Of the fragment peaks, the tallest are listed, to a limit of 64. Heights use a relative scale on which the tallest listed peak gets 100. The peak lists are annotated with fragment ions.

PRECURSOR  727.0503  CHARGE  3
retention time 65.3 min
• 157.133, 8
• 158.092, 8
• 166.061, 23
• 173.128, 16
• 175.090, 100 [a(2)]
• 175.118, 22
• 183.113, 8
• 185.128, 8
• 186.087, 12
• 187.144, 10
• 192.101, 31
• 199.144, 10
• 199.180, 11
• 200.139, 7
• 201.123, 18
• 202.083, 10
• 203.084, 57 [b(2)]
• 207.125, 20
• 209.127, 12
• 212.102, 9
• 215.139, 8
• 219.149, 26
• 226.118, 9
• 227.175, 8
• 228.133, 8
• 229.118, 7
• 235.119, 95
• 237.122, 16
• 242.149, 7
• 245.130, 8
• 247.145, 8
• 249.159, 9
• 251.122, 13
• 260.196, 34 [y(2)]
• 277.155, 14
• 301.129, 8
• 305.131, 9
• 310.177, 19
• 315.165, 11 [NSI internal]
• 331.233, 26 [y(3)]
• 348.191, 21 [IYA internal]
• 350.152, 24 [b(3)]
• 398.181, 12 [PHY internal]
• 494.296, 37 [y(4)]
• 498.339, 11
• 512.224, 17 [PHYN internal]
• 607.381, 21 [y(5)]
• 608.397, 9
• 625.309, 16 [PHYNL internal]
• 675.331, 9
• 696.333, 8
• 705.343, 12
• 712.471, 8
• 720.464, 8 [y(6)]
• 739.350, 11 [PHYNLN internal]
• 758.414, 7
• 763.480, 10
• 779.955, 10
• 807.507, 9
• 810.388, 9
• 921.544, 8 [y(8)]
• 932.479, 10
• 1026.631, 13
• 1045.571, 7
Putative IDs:
1. AMFVPHYNLNANSIIYALK | 0.50
2. AMFVPHYNLNANSILYALK | 0.50
Mass alone cannot separate the I and L versions.

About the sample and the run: Protease: trypsin. Precursor fragmentation: HCD.